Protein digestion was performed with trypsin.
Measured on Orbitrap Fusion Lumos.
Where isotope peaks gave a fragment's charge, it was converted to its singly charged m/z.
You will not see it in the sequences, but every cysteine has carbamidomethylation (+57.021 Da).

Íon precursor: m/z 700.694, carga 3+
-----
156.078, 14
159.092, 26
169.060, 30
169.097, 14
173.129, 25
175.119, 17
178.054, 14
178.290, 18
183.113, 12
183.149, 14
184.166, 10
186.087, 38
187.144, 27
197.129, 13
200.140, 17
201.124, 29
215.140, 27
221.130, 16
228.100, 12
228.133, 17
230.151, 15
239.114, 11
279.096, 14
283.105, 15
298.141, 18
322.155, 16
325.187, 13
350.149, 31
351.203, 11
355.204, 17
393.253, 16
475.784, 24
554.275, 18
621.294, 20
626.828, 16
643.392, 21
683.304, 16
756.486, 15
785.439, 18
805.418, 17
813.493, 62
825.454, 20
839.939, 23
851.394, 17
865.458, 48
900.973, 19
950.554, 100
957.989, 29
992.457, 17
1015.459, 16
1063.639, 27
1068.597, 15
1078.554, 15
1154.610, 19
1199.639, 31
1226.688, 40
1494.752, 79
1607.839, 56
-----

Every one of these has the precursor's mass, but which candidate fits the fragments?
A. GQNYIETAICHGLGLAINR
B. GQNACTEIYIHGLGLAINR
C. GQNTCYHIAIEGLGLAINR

B (GQNACTEIYIHGLGLAINR). Matching the b and y ions to the spectrum gives 9 for A, 13 for B and 7 for C.

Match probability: 0.99
Peak identities: 169.060 [b2-NH3+] | 175.119 [y1+] | 186.087 [b2+] | 228.133 [int(GLG)] | 283.105 [b3-NH3+] | 475.784 [y9++] | 643.392 [y6+] | 756.486 [y7+] | 785.439 [y14++] | 813.493 [y8+] | 865.458 [y15++] | 900.973 [y16++] | 950.554 [y9+] | 957.989 [y17++] | 1063.639 [y10+] | 1226.688 [y11+]